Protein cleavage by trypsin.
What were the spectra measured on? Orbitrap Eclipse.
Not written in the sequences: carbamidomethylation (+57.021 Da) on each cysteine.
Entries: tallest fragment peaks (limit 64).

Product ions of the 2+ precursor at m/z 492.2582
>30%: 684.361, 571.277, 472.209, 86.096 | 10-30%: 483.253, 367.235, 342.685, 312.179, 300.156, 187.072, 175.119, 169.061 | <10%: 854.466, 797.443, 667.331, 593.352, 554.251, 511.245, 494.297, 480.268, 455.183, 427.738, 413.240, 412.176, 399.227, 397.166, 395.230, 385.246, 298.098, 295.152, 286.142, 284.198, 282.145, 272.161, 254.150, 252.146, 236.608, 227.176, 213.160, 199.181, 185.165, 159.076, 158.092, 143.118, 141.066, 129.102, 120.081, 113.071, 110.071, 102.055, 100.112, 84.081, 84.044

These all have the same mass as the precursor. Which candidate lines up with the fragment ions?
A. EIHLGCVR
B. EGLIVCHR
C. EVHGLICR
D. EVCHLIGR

B

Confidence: 0.99
Explained peaks: 175.119 y1 | 312.179 y2 | 472.209 y3 | 571.277 y4 | 286.142 y4(2+) | 684.361 y5 | 342.685 y5(2+) | 797.443 y6 | 399.227 y6(2+) | 854.466 y7 | 427.738 y7(2+) | 187.072 b2 | 300.156 b3 | 413.240 b4 | 158.092 y1-NH3 | 295.152 y2-NH3 | 455.183 y3-NH3 | 554.251 y4-NH3 | 667.331 y5-NH3 | 169.061 b2-H2O | 282.145 b3-H2O | 395.230 b4-H2O | 494.297 b5-H2O | 102.055 a1 | 159.076 a2 | 272.161 a3 | 385.246 a4 | 483.253 p-H2O(2+) | 185.165 IV-CO internal | 199.181 LI-CO internal | 213.160 IV internal | 227.176 LI internal | 284.198 GLI internal | 298.098 CH internal | 397.166 VCH internal | 84.044 immonium E-H2O | 86.096 immonium L/I | 110.071 immonium H